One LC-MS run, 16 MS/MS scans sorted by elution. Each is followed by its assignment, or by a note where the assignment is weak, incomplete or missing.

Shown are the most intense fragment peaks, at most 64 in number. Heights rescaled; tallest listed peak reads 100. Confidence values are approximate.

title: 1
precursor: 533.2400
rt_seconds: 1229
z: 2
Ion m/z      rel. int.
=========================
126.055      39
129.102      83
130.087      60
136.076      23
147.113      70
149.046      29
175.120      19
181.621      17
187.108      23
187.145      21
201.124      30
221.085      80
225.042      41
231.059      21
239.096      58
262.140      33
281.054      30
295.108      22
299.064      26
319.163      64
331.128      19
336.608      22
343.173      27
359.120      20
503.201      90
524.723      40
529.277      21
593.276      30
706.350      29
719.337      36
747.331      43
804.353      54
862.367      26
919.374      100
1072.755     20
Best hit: RGEC[Carbamidomethyl]PFGDK
Assignment confidence: very likely
Bond coverage: 5 of 8 | Residues whose order the peaks leave open: R1-E3, P5-F6
Assigned peaks: {"y1-H2O": 129.10, "y1-NH3": 130.09, "y1": 147.11, "y2": 262.14, "y3": 319.16, "b3": 343.17, "b4": 503.20, "prec-NH3 2+": 524.72, "b6": 747.33, "b7": 804.35, "b8": 919.37}

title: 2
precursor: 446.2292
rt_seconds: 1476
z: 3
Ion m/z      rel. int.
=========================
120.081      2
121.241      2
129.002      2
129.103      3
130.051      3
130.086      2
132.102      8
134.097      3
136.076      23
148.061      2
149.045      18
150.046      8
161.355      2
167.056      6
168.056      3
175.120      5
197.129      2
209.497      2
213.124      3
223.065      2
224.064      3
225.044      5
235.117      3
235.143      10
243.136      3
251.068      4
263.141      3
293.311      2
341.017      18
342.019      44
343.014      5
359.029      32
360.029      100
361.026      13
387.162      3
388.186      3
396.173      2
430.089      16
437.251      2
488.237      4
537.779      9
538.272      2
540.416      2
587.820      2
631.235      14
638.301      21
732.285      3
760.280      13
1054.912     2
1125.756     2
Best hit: YVVSIHPHNDR
Assignment confidence: very likely
Bond coverage: 4 of 10 | Residues whose order the peaks leave open: Y1-V2, V3-I5, P7-D10
Assigned peaks: {"immonium Y": 136.08, "y1": 175.12, "a2": 235.14, "b2": 263.14, "y3-NH3": 387.16, "y6 2+": 388.19, "y9 2+": 537.78, "y5": 638.30}

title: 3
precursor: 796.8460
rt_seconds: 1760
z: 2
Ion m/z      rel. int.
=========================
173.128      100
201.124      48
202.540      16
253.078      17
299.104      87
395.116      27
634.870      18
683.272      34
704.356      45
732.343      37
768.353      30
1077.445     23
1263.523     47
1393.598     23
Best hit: SLEGEDEEEEEVAK
Assignment confidence: very likely
Bond coverage: 4 of 13 | Residues whose order the peaks leave open: S1-L2, G4-E5, D6-E8, E9-K14
Assigned peaks: {"a2": 173.13, "b2": 201.12, "y6": 704.36, "y9": 1077.45, "y11": 1263.52}

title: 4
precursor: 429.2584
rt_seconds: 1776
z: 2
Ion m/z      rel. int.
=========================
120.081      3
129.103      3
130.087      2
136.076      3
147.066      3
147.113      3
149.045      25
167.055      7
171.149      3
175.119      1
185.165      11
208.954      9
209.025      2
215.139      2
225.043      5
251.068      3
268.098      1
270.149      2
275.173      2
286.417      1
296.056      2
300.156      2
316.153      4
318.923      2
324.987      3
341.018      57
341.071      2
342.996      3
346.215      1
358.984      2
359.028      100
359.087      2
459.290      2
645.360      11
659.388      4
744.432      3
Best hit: IVDALAQK
Assignment confidence: very likely
Bond coverage: 6 of 7 | Residues whose order the peaks leave open: D3-A4
Assigned peaks: {"y1-H2O": 129.10, "y1-NH3": 130.09, "y1": 147.11, "a2": 185.17, "y2": 275.17, "y3": 346.22, "y4": 459.29, "y6": 645.36, "y7": 744.43}

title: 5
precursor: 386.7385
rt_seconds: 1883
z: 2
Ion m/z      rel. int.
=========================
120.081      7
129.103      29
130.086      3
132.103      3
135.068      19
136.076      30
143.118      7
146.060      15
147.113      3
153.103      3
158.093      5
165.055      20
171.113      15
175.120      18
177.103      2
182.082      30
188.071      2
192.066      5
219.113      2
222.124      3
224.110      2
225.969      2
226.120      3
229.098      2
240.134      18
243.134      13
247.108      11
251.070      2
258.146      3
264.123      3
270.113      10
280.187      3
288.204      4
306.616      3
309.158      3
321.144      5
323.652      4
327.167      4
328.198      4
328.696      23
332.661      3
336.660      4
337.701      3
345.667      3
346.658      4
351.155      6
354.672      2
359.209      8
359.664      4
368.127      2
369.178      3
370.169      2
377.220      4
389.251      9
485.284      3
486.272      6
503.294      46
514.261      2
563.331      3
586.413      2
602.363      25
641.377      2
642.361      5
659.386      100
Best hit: LGVNTIR
Assignment confidence: near certain
Bond coverage: 6 of 6 | Residues whose order the peaks leave open: none
Assigned peaks: {"a2": 143.12, "b2-H2O": 153.10, "y1-NH3": 158.09, "b2": 171.11, "y1": 175.12, "y2": 288.20, "y3": 389.25, "y4-H2O": 485.28, "y4-NH3": 486.27, "y4": 503.29, "y5": 602.36, "y6-H2O": 641.38, "y6-NH3": 642.36, "y6": 659.39}

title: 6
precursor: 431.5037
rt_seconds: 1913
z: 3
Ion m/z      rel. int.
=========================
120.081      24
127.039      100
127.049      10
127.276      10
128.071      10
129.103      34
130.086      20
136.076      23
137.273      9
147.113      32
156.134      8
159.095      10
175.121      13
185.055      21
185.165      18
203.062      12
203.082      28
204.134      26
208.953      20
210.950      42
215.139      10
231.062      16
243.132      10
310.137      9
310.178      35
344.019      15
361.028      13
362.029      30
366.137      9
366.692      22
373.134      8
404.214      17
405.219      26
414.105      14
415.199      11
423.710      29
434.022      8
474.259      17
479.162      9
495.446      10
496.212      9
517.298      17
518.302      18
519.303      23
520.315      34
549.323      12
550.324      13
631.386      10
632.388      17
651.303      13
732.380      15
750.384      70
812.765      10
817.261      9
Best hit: unknown

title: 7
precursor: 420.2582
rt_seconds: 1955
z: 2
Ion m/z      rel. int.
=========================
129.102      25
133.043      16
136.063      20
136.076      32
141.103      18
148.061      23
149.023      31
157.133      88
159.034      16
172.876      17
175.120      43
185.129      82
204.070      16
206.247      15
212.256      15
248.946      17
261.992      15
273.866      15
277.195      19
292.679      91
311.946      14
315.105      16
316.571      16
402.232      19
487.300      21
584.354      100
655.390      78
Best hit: AIAPQLAR
Assignment confidence: likely
Assigned peaks: {"a2": 157.13, "y1": 175.12, "b2": 185.13, "y5 2+": 292.68, "y4": 487.30, "y5": 584.35, "y6": 655.39}

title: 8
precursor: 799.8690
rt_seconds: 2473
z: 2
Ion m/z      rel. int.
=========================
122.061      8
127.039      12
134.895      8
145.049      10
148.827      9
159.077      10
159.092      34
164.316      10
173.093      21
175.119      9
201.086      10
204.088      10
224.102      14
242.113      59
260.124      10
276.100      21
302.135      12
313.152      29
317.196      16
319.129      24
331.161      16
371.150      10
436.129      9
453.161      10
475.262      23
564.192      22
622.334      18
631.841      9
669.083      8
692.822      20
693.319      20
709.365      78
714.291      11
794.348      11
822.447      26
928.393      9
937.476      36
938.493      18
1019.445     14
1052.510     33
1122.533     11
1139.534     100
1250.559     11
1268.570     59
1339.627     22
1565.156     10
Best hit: unidentified

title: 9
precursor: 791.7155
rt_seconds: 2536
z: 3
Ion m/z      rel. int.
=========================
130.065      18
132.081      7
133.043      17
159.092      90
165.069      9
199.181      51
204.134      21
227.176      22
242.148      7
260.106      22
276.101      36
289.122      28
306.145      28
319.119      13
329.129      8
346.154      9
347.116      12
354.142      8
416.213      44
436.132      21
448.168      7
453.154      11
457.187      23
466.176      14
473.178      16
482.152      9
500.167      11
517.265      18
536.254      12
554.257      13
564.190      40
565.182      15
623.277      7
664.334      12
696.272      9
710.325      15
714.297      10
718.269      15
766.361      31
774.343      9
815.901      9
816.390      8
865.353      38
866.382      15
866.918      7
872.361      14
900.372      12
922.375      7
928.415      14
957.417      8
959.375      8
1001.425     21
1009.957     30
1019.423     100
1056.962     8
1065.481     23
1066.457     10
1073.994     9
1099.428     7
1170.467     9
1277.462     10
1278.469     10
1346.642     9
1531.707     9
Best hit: no reliable match

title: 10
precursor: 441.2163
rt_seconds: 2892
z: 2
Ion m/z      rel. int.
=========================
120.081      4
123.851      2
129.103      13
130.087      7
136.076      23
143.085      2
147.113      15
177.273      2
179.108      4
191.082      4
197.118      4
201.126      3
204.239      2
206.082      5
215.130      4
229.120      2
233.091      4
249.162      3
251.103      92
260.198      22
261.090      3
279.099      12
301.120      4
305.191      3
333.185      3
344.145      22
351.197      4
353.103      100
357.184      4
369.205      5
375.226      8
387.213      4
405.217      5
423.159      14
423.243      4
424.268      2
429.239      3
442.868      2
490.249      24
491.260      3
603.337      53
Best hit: DYLDDLK
Assignment confidence: very likely
Bond coverage: 5 of 6 | Residues whose order the peaks leave open: D1-Y2
Assigned peaks: {"y1-H2O": 129.10, "y1-NH3": 130.09, "immonium Y": 136.08, "y1": 147.11, "int LD-CO": 201.13, "int LD": 229.12, "a2": 251.10, "y2": 260.20, "b2-H2O": 261.09, "b2": 279.10, "int LDD": 344.15, "y3": 375.23, "y4": 490.25, "y5": 603.34}

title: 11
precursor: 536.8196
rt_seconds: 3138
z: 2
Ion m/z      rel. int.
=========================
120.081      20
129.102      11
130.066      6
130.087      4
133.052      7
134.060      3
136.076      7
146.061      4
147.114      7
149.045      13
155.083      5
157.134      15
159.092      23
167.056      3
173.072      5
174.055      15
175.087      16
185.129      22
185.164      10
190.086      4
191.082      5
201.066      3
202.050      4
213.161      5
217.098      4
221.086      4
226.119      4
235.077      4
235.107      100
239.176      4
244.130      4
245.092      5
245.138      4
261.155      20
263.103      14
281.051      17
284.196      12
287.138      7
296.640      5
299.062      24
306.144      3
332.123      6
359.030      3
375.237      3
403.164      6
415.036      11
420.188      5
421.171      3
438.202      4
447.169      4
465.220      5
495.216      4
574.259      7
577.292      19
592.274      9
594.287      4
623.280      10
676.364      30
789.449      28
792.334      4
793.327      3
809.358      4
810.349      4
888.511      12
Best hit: ALVIVSDSIR
Assignment confidence: likely
Assigned peaks: {"a2": 157.13, "b2": 185.13, "b3": 284.20, "y3": 375.24, "y5": 577.29, "y6": 676.36, "y7": 789.45, "y8": 888.51}

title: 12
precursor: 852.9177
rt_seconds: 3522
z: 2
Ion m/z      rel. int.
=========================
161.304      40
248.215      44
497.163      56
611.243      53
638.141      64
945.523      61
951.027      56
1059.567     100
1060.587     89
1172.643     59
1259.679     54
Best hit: DDNTSINDESLQILK
Assignment confidence: very likely
Bond coverage: 4 of 14 | Residues whose order the peaks leave open: D1-T4, D8-K15
Assigned peaks: {"y8": 945.52, "y9": 1059.57, "y10": 1172.64, "y11": 1259.68}

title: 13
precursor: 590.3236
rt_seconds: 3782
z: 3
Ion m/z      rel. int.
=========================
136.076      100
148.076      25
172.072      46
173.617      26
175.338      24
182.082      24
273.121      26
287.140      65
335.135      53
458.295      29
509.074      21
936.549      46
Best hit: GNYLASNIDIIHPLTK
Assignment confidence: very likely
Bond coverage: 4 of 15 | Residues whose order the peaks leave open: G1-N2, L4-I8, D9-H12, P13-K16
Assigned peaks: {"immonium Y": 136.08, "b2": 172.07, "int ASN": 273.12, "b3": 335.14, "y4": 458.30, "y8": 936.55}

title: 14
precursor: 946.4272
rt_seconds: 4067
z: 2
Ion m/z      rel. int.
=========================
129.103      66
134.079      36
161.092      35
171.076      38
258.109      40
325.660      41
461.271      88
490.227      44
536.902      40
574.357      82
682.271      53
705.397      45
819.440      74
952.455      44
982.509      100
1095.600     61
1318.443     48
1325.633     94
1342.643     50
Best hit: STSGSM[Oxidation]DDLYNMINTVK
Assignment confidence: very likely
Bond coverage: 7 of 16 | Residues whose order the peaks leave open: S1-M6, N14-K17
Assigned peaks: {"y1-H2O": 129.10, "a2": 161.09, "b2-H2O": 171.08, "b3-H2O": 258.11, "y4": 461.27, "y5": 574.36, "y6": 705.40, "y7": 819.44, "y8": 982.51, "y9": 1095.60, "y11": 1325.63}

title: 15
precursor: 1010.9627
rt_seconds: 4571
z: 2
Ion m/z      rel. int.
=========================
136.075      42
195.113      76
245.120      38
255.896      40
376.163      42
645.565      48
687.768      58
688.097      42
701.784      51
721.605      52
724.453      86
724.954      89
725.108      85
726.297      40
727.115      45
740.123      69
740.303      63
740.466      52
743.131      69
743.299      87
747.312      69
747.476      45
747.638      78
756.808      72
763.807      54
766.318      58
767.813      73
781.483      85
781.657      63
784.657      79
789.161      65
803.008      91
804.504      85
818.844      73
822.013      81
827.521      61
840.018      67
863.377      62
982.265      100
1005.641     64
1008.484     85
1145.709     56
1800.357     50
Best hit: no peptide assigned

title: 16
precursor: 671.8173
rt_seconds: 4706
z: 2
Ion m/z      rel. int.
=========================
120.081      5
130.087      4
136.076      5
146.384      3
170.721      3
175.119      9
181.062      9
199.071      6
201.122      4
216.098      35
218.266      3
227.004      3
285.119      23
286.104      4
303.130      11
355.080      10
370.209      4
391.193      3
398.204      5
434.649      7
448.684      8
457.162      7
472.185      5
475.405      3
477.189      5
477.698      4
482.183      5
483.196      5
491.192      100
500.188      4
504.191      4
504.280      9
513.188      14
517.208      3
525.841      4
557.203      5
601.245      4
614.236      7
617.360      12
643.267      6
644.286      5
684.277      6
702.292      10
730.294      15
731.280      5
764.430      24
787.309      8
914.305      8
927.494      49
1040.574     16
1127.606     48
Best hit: unidentified
Some peaks fit a peptide that may have been co-isolated: SQSIYFLLTDR/2 at m/z 671.85, with y1 175.12, b2 216.10, b3 303.13, y3 391.19, y4 504.28, y5 617.36, y6 764.43, y7 927.49, y8 1040.57, y9 1127.61

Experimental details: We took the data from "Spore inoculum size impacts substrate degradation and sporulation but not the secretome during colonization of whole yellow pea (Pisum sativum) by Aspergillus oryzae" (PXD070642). Species in the dataset: Lathyrus oleraceus and Aspergillus oryzae RIB40. The sample: material: aqueous extract of colonized pea; time: 7 days; medium: whole yellow pea (solid-state fermentation). Proteolytic enzyme: trypsin. Mass spectrometer used: Orbitrap Exploris 480.